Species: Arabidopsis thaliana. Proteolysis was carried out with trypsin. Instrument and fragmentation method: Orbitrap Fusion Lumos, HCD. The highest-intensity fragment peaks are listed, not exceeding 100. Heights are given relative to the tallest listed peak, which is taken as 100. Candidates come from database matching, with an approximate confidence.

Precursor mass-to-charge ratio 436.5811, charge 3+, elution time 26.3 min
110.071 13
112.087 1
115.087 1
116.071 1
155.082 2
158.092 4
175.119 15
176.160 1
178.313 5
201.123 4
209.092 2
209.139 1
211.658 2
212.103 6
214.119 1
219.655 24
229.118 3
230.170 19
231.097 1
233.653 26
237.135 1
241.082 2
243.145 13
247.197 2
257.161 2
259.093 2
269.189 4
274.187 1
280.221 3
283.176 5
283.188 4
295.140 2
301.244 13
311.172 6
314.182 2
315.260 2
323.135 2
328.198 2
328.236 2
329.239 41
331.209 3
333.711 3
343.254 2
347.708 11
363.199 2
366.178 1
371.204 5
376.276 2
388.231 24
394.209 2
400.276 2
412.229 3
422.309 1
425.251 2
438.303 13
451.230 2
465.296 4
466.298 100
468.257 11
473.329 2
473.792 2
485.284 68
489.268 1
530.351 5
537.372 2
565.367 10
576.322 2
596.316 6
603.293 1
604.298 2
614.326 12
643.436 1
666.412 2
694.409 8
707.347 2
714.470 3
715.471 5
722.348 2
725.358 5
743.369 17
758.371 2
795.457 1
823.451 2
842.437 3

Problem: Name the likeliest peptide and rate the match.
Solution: (tmt)-VHVEEPGGVR
Probability: 0.99

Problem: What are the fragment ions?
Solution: 110.071 -> imm(H); 112.087 -> imm(R-NH3); 155.082 -> int. PG; 158.092 -> y(1)-NH3; 175.119 -> y(1); 201.123 -> int. VE-CO; 209.139 -> int. HV-CO; 212.103 -> int. PGG; 214.119 -> int. GGV; 229.118 -> int. VE; 230.170 -> whole tag; 231.097 -> int. EE-CO; 233.653 -> b(2)++; 237.135 -> int. HV; 241.082 -> int. EE-H2O; 243.145 -> y(5)++; 257.161 -> y(2)-NH3; 259.093 -> int. EE; 274.187 -> y(2); 283.188 -> b(3)++; 301.244 -> a(1); 311.172 -> int. PGGV; 314.182 -> y(3)-NH3; 329.239 -> b(1); 331.209 -> y(3); 347.708 -> b(4)++; 366.178 -> int. HVE; 371.204 -> y(4)-NH3; 388.231 -> y(4); 412.229 -> b(5)++; 438.303 -> a(2); 466.298 -> b(2); 468.257 -> y(5)-NH3; 485.284 -> y(5); 489.268 -> b(7)++; 537.372 -> a(3); 565.367 -> b(3); 596.316 -> y(6)-H2O; 614.326 -> y(6); 666.412 -> a(4); 694.409 -> b(4); 725.358 -> y(7)-H2O; 743.369 -> y(7); 795.457 -> a(5); 823.451 -> b(5); 842.437 -> y(8)

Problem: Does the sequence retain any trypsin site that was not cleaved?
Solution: Zero missed sites.

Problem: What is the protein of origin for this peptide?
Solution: PB1 domain-containing protein (AN1_LOCUS7164, A0A654EQW2), residues 308 to 317 (not unique: other genes encoding it, 5).